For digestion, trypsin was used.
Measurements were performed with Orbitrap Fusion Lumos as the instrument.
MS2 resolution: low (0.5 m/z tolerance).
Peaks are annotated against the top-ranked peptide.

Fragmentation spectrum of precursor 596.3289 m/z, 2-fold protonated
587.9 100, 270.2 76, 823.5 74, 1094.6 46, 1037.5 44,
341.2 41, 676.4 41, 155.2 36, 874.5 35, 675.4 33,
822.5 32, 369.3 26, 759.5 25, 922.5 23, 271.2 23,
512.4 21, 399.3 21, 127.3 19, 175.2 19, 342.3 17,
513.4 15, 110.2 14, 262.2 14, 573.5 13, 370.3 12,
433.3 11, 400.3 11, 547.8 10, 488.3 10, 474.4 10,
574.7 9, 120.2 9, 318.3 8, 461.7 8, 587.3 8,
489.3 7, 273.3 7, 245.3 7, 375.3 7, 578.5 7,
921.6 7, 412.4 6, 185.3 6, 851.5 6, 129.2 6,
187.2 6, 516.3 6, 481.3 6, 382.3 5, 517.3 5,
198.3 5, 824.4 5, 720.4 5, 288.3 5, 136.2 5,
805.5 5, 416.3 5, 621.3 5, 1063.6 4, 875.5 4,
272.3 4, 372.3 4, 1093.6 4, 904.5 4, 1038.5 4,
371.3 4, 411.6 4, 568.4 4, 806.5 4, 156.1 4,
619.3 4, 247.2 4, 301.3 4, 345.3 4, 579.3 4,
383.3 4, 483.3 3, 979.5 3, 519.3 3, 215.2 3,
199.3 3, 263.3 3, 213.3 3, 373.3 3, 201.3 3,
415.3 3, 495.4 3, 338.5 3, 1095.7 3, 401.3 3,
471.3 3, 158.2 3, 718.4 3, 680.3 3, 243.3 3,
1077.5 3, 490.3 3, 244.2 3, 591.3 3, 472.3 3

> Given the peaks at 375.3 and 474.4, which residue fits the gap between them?
Taking the difference yields 99.1, in agreement with valine (V), residue mass 99.1.

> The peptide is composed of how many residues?
9 residues long.

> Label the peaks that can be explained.
175.2	y1
288.3	y2
375.3	y3
474.4	y4
573.5	y5
759.5	y6
874.5	y7
1037.5	y8
155.2	b1
318.3	b2
433.3	b3
619.3	b4
718.4	b5
904.5	b7
158.2	y1-NH3
270.2	y2-H2O
301.3	b2-NH3
415.3	b3-H2O
416.3	b3-NH3
127.3	a1
591.3	a4
136.2	imm Y
875.5	y7 13C
1038.5	y8 13C

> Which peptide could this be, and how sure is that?
- [Delta:H(2)C(2)]-KYDWVVSLR (confidence 0.85)
- something else (confidence 0.15)

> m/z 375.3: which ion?
The peak at m/z 375.3 is assigned to y3, which represents the last 3 residues (SLR), charge 1+.

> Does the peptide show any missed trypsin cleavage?
missed=1; after K1.

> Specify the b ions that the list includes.
b1, b2, b3, b4, b5 and b7.

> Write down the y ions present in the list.
y1, y2, y3, y4, y5, y6, y7 and y8.